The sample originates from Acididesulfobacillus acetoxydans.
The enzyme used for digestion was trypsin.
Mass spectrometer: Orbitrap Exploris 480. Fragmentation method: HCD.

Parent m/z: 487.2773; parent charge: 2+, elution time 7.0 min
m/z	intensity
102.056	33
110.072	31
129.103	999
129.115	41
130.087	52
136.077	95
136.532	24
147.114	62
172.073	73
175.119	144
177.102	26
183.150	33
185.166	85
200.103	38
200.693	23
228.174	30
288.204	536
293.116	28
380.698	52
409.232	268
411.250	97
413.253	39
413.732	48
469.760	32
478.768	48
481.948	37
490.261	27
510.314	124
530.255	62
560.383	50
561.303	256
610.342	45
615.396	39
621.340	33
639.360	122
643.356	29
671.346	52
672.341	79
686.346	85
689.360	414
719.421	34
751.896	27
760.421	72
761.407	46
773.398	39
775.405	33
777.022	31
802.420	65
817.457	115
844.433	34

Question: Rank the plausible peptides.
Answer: GVKQASDIR
How sure: high, 99%

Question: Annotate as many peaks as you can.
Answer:
a2	129.10
immonium R	129.12
y1	175.12
int QA	200.10
y2	288.20
y7^2+	409.23
b4	413.25
parent-17^2+	478.77
y4	490.26
y5	561.30
y6-18	671.35
y6-17	672.34
b7	686.35
y6	689.36
y7	817.46

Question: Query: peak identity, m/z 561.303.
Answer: The peak at m/z 561.303 comes from y5, that is, the last 5 residues (ASDIR), charge 1+.

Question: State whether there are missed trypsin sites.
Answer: The number of missed sites is 1: after K3.

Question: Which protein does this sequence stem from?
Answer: Phenylacetate-coenzyme A ligase (DEACI_0825, A0A8S0XCR7), residues 33 to 41.